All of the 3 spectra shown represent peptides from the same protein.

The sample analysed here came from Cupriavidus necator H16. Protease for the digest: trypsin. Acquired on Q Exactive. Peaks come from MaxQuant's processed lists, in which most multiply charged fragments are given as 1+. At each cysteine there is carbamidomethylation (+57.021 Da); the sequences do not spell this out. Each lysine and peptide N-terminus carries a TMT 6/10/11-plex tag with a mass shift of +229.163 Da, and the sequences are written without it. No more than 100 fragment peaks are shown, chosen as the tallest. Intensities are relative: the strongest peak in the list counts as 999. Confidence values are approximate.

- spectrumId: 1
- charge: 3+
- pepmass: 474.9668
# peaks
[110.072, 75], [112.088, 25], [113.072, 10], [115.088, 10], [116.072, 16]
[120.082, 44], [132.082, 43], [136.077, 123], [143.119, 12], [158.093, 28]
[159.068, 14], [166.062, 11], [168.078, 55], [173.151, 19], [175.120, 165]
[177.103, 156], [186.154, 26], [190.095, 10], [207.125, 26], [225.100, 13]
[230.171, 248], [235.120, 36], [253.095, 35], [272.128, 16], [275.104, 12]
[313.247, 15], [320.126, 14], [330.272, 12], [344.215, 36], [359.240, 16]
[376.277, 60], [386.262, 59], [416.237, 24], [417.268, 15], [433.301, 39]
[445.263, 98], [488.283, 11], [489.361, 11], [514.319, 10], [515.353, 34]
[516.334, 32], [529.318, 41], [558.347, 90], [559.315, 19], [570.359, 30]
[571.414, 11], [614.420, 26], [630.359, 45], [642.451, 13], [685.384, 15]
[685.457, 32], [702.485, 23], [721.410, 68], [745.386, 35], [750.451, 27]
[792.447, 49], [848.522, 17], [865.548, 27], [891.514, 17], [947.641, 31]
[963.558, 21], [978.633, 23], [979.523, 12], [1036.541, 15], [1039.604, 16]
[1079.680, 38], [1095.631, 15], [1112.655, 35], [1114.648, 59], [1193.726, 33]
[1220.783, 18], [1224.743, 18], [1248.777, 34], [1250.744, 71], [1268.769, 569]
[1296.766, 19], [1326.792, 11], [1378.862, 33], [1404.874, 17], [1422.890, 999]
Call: NTLYAVKR, 99%
Fragment annotation: p+ 1422.890, tag ion 230.171, y1+ 175.120, Imm-Y 136.077, b2+ 445.263, b3+ 558.347, b4+ 721.410, b5+ 792.447, y7+ 1079.680, b1+ 344.215, y2-NH3+ 515.353, b7+ 1248.777, y4-NH3+ 685.457, y1-NH3+ 158.093, y5+ 865.548, y3-NH3+ 614.420, Imm-R-NH3 112.088, y6+ 978.633, y4+ 702.485, a7+ 1220.783, b6+ 891.514, y5-NH3+ 848.522, a2+ 417.268

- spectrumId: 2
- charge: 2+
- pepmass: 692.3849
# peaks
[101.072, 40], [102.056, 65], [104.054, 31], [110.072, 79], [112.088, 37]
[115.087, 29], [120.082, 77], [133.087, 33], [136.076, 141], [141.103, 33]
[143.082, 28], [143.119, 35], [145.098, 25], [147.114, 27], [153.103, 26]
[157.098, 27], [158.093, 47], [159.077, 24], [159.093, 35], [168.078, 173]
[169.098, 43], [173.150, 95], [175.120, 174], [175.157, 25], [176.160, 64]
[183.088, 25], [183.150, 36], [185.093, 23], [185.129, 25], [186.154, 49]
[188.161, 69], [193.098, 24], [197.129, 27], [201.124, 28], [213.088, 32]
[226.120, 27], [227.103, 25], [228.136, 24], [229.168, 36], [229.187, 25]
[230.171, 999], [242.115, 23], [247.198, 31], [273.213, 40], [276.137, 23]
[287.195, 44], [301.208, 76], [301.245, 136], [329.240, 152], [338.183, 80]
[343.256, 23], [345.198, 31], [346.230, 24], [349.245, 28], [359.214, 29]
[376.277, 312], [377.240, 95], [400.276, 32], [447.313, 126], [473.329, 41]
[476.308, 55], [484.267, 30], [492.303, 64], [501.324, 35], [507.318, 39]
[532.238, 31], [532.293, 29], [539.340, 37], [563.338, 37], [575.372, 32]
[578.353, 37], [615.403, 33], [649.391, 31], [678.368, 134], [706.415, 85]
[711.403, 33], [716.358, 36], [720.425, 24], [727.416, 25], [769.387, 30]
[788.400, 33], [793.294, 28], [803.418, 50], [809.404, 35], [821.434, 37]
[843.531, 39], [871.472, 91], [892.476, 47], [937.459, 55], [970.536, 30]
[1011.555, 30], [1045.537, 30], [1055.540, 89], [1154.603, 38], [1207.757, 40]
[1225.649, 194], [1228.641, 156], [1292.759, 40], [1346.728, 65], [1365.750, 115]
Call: VYADMQAK, 90%
Fragment annotation: tag ion 230.171, y1+ 376.277, b1+ 329.240, Imm-Y 136.076, a1+ 301.245, b4+ 678.368, y2+ 447.313, y7+ 1055.540, y4+ 706.415, b2+ 492.303, b6+ 937.459, y5-H2O+ 803.418, y6+ 892.476, Imm-Q 101.072, y5+ 821.434, b3+ 563.338, b5+ 809.404, y3+ 575.372, y4-NH3++ 345.198, Imm-M 104.054

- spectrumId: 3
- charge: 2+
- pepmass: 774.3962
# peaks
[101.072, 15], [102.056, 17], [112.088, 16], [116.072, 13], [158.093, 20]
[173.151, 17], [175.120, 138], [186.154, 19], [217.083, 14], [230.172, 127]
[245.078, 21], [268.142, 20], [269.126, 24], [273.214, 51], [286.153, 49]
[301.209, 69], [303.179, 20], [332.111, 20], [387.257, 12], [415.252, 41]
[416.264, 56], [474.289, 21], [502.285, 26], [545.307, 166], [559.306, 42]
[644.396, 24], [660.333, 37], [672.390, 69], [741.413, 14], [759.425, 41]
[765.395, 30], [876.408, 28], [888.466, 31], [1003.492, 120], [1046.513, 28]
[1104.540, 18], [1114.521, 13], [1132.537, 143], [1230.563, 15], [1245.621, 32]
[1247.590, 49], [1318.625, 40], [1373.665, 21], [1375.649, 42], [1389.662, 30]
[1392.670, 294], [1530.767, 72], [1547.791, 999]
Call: ANSGLSEDEIQR, 99%
Fragment annotation: p+ 1547.791, y4+ 545.307, b9+ 1132.537, y1+ 175.120, tag ion 230.172, b8+ 1003.492, b5+ 672.390, b1+ 301.209, y3+ 416.264, a1+ 273.214, y2-NH3+ 286.153, y11+ 1247.590, b4+ 559.306, b6+ 759.425, b2+ 415.252, y5+ 660.333, b10+ 1245.621, b7+ 888.466, p-H2O++ 765.395, y7+ 876.408, y9+ 1046.513, b3+ 502.285, a5+ 644.396, internal ED 245.078, a3+ 474.289, y1-NH3+ 158.093, internal SED 332.111, y2+ 303.179, a9+ 1104.540, Imm-E 102.056, Imm-R-NH3 112.088, Imm-Q 101.072, y11-NH3+ 1230.563, internal SE 217.083, b6-H2O+ 741.413, b9-H2O+ 1114.521, a2+ 387.257

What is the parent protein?
Chaperone protein DnaK (dnaK, Q0K757).

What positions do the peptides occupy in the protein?
NTLYAVKR (64-71), ANSGLSEDEIQR (504-515), VYADMQAK (603-610).

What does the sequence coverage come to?
The peptides cover 28 of the 650 residues, i.e. 4%.